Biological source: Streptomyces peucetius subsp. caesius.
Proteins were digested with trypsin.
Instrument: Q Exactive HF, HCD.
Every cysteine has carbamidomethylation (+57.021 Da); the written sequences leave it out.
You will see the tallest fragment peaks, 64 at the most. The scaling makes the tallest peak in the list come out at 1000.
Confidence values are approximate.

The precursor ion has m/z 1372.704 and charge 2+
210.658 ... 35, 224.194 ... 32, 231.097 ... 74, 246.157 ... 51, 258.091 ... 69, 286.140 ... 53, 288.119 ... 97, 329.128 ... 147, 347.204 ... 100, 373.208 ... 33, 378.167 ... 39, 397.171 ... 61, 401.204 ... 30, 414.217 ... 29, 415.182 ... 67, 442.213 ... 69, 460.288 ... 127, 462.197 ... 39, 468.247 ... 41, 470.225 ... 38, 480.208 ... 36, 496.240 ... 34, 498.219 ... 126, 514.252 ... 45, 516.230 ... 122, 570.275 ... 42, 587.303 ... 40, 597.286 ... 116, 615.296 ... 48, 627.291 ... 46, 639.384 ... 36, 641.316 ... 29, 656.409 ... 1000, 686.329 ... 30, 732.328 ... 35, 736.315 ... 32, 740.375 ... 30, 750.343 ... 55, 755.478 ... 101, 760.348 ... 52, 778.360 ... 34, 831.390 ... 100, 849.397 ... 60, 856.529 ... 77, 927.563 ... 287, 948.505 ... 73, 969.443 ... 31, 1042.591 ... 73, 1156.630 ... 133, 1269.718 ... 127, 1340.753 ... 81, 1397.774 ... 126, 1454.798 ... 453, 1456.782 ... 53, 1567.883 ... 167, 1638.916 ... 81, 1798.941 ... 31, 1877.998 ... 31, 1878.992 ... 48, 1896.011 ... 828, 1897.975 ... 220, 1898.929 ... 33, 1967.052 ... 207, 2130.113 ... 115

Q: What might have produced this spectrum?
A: TEGLDVYAPCALGGALNDATVPVLTAR
Posterior probability: 99%
Other contenders: none

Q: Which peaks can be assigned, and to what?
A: 231.097 -> b2 | 246.157 -> y2 | 258.091 -> internal-PC | 286.140 -> internal-GLD | 288.119 -> b3 | 329.128 -> internal-APC | 347.204 -> y3 | 373.208 -> a4 | 378.167 -> internal-DVY | 401.204 -> b4 | 415.182 -> internal-EGLD | 442.213 -> internal-PCAL | 460.288 -> y4 | 498.219 -> b5-H2O | 516.230 -> b5 | 587.303 -> a6 | 597.286 -> b6-H2O | 615.296 -> b6 | 639.384 -> y6-NH3 | 656.409 -> y6 | 755.478 -> y7 | 760.348 -> b7-H2O | 778.360 -> b7 | 831.390 -> b8-H2O | 849.397 -> b8 | 856.529 -> y8 | 927.563 -> y9 | 948.505 -> y19++ | 1042.591 -> y10 | 1156.630 -> y11 | 1269.718 -> y12 | 1340.753 -> y13 | 1397.774 -> y14 | 1454.798 -> y15 | 1567.883 -> y16 | 1638.916 -> y17 | 1798.941 -> y18 | 1877.998 -> y19-H2O | 1878.992 -> y19-NH3 | 1896.011 -> y19 | 1967.052 -> y20 | 2130.113 -> y21